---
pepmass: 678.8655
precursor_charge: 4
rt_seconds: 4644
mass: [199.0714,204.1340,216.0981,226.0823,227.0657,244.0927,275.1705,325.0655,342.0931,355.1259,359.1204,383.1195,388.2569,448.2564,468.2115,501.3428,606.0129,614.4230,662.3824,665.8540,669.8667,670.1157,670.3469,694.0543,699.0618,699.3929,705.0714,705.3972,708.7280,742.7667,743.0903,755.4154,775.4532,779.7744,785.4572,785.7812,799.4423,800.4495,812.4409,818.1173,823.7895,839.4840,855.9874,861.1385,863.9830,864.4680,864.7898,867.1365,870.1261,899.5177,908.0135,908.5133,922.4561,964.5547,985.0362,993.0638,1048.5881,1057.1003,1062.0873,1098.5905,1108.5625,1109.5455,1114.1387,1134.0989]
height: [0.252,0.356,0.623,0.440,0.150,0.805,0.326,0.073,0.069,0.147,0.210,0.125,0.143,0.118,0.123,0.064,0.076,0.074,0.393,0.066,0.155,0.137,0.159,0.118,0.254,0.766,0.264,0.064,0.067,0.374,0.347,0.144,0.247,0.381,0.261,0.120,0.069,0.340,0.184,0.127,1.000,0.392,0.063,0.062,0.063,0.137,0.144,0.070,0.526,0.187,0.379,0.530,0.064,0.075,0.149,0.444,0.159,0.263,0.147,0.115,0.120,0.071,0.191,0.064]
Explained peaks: y2 (204.1340) | a2 (216.0981) | b2-H2O (226.0823) | b2-NH3 (227.0657) | b2 (244.0927) | y3 (275.1705) | b3-NH3 (342.0931) | b3 (359.1204) | y4 (388.2569) | y5 (501.3428) | y6 (614.4230) | y18³⁺ (662.3824) | y19³⁺ (705.0714) | y20³⁺ (742.7667) | y14²⁺ (775.4532) | y21³⁺ (785.4572) | y22³⁺ (823.7895) | y15²⁺ (839.4840) | y16²⁺ (908.0135) | y16²⁺+i (908.5133) | y17²⁺ (964.5547) | y18²⁺ (993.0638) | y19-NH3²⁺ (1048.5881) | y19²⁺ (1057.1003)
Putative IDs:
#1 NEDQIQGLHQAC(cam)QLARHVLLLAGK | 0.99
Mods: carbamidomethylation on C12
Formula: C116H194N38O35S
Calculated monoisotopic mass: 2711.4290 Da
Precursor mass error: +1.5 ppm
Share of listed intensity explained: 55%
From protein: Methionine aminopeptidase 1D, mitochondrial (METAP1D, Q6UB28)
Protein positions: 90-113
Species: Homo sapiens

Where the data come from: Organism: Homo sapiens. Recorded for this sample: strain: U2OS; treatment: untreated; time: 0 h; extract: His10-SUMO-2 conjugate purification (denaturing). The peptides come from proteins digested with trypsin. Fragmented using HCD.